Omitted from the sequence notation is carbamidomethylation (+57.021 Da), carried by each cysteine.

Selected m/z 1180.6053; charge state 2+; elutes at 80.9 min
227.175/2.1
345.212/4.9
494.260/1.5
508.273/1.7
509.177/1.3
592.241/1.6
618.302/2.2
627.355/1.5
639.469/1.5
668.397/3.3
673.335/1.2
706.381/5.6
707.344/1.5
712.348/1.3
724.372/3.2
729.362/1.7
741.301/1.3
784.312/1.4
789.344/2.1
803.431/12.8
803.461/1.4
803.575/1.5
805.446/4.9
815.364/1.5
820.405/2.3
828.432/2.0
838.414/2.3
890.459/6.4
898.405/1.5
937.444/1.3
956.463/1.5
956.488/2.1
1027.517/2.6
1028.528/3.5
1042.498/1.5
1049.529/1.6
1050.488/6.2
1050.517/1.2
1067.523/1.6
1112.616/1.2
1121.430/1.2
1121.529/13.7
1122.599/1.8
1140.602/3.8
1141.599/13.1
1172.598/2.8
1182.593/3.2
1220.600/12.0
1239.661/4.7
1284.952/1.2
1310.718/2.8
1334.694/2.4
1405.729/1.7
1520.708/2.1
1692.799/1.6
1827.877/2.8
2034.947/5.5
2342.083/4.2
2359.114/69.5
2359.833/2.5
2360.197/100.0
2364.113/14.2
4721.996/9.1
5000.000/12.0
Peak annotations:
y3 +TPK	345.212
y4 +Y	508.273
y6 +PT	706.381
y7 +P	803.431
y8 +S	890.459
y9 +C	1050.488
y10 +A	1121.529
y11 +V	1220.600
y15	1692.799
y18 +NDL	2034.947
y19++ +V	1067.523
b2 +LL	227.175
b6	668.397
b7 +C	828.432
b8 +Q	956.488
b9 +A	1027.517
b10 +I	1140.602
b11 +V	1239.661
b12 +A	1310.718
b10-H2O	1122.599
a10	1112.616
p	2360.197
Leading candidate: LLVNDLCQAIVACSPPTYTPK
Confidence: 99%
Calculated mass: 2359.1916 Da; Share of listed intensity explained: 51%; Backbone bonds with an ion: 14 of 20; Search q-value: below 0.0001; Observed mass: 2359.196 Da; Residues the ladder does not order: N4-L6, P16-T17, T19-K21

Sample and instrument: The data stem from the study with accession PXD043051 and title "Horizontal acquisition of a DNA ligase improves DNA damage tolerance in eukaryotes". The sample was prepared from Adineta vaga. Recorded for this sample: material: whole animal soluble protein extract. Proteolysis was carried out with trypsin. The mass spectrometer used for acquisition was timsTOF Pro.